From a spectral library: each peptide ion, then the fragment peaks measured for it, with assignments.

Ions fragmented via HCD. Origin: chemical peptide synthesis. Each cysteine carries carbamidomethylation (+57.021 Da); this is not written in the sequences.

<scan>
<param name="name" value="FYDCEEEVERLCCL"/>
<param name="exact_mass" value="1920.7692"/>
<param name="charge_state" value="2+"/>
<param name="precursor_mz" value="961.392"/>
<mz>120.081 133.043 136.076 246.127 274.122 275.103 276.066 283.144 290.080 292.132 294.131 311.139 321.068 405.107 419.122 426.166 434.152 443.193 452.163 454.158 495.189 534.150 548.166 552.176 558.201 565.247 568.172 586.196 606.217 624.228 647.240 663.197 679.280 679.772 687.250 697.219 715.239 721.349 721.814 735.816 740.785 744.332 748.812 762.259 770.321 793.806 797.320 801.833 804.843 806.326 815.829 824.342 826.267 832.368 844.283 846.307 846.819 850.388 850.837 881.847 882.349 886.843 887.333 887.854 891.306 895.846 905.349 906.881 907.390 909.329 916.391 925.323 938.386 943.381 944.402 945.336 949.460 952.388 955.309 973.326 1044.394 1045.431 1047.409 1054.372 1072.391 1078.505 1160.492 1189.521 1201.435 1207.544 1320.513 1321.538 1336.587 1338.575 1357.537 1442.626 1470.622 1496.617 1611.644 1630.650</mz>
<RelativeIntensity>10 5 6 2 9 5 4 42 3 100 2 21 10 5 3 22 9 5 80 4 2 5 3 2 4 23 3 10 2 6 2 4 5 2 3 3 15 54 2 6 2 4 6 3 3 2 3 6 2 14 16 6 5 2 17 4 2 70 13 8 10 4 3 10 2 32 2 2 3 2 3 2 3 3 2 2 41 27 4 19 2 2 2 4 20 32 4 2 13 31 4 2 16 3 26 3 47 12 25 39</RelativeIntensity>
<ann>"Imm-F" "Imm-C(cam)" "Imm-Y" "" "y2-H2O" "" "int DC" "a2" "int CE" "y2" "" "b2" "int CC" "int DCE" "int CEE" "b3" "y3-H2O" "" "y3" "" "" "int DCEE" "int CEEE" "" "a4" "y4" "int YDCE" "b4" "" "" "" "" "" "" "" "" "b5" "y5" "" "b11^2+" "" "" "y11^2+" "" "" "" "y12-H2O^2+" "" "" "y12^2+" "b12^2+" "" "b6-H2O" "" "b6" "" "" "y6" "" "" "" "b13-H2O^2+" "b13-NH3^2+" "y13^2+" "" "b13^2+" "" "" "" "" "" "" "" "" "" "" "y7" "precursor-H2O^2+" "b7-H2O" "b7" "a8" "" "" "b8-H2O" "b8" "y8" "" "" "b9" "y9" "" "" "y10" "" "b10" "a11" "b11" "y11" "y12" "b12"</ann>
</scan>
Reliability: 99%